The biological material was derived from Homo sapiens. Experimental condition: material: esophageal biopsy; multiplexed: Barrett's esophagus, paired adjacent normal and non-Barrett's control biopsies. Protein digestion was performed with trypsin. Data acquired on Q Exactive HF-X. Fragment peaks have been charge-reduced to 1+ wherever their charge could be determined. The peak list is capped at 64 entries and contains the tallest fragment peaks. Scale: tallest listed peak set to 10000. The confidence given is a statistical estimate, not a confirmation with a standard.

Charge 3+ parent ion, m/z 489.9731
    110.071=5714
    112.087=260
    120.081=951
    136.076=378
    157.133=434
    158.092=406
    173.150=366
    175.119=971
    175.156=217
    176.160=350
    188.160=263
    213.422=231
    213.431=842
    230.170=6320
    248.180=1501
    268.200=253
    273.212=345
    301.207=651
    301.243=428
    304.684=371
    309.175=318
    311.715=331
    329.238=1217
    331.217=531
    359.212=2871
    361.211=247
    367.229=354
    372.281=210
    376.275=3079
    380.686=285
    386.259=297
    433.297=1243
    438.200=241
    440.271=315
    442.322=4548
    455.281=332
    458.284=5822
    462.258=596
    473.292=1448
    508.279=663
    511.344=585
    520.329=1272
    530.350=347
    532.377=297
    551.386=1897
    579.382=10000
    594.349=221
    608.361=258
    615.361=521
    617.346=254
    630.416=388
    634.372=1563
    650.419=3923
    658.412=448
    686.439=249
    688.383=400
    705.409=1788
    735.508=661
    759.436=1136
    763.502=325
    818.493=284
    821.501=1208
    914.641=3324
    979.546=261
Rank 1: (tmt)-VIHAIANSGK(tmt)
Match confidence: 99%
Share of listed intensity explained: 58% | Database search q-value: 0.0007 | Organism: Homo sapiens
Identified fragments: 110.071 imm. H; 230.170 tag ion; 301.243 a1; 309.175 y4-NH3++; 329.238 b1; 376.275 y1; 433.297 y2; 442.322 b2; 520.329 y3; 551.386 a3; 579.382 b3; 617.346 y4-NH3; 634.372 y4; 650.419 b4; 688.383 y5-NH3; 705.409 y5; 735.508 a5; 763.502 b5; 818.493 y6